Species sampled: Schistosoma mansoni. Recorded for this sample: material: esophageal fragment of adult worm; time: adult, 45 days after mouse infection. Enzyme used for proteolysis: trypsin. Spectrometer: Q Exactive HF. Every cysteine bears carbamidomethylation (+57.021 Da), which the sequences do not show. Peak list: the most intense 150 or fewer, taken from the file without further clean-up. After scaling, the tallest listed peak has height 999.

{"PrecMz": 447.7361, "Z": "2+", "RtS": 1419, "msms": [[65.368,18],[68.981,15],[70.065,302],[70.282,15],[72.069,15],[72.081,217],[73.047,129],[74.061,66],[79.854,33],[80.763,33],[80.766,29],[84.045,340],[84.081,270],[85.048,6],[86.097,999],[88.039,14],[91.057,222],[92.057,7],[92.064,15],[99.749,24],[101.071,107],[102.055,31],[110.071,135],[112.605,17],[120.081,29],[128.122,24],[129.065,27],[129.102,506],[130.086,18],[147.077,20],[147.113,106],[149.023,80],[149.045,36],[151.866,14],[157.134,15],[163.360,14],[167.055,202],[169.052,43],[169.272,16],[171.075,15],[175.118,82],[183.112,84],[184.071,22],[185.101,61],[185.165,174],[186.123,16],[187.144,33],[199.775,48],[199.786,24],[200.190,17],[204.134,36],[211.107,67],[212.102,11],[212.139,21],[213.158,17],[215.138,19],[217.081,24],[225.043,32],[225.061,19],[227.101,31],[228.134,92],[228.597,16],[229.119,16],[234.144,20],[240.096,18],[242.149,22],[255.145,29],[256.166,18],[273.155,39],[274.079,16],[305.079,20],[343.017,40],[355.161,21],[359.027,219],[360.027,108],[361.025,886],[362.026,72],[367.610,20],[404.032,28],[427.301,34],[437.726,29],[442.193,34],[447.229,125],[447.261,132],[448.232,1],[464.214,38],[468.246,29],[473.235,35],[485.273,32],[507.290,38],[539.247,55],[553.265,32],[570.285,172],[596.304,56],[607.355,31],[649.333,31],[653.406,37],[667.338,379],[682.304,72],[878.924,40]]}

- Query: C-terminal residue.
  Residue: lysine (K).

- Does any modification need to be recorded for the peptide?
  No, none to report.

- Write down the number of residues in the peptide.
  9 residues.

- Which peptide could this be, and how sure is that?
  INPPGPDGK [secure, 98%]

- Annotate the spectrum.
  y1+ 147.11, y2+ 204.13, y5+ 473.24, y6+ 570.29, y7+ 667.34, b2+ 228.13, y1-H2O+ 129.10, y1-NH3+ 130.09, y2-H2O+ 186.12, y6-NH3+ 553.27, y7-H2O+ 649.33, b2-NH3+ 211.11, int. PPGPD 464.21, immonium P 70.07, immonium K-NH3 84.08, immonium L/I 86.10, immonium D 88.04

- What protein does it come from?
  non-specific serine/threonine protein kinase (A0A5K4ELN3), residues 4745 to 4753; the same sequence is also encoded elsewhere (other genes: 1).

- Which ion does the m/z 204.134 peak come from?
  The peak at m/z 204.134 is the ion y2+, which here means the last 2 residues (GK), charge 1+.

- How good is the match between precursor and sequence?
  Calc. m/z 447.7376, error -3.4 ppm.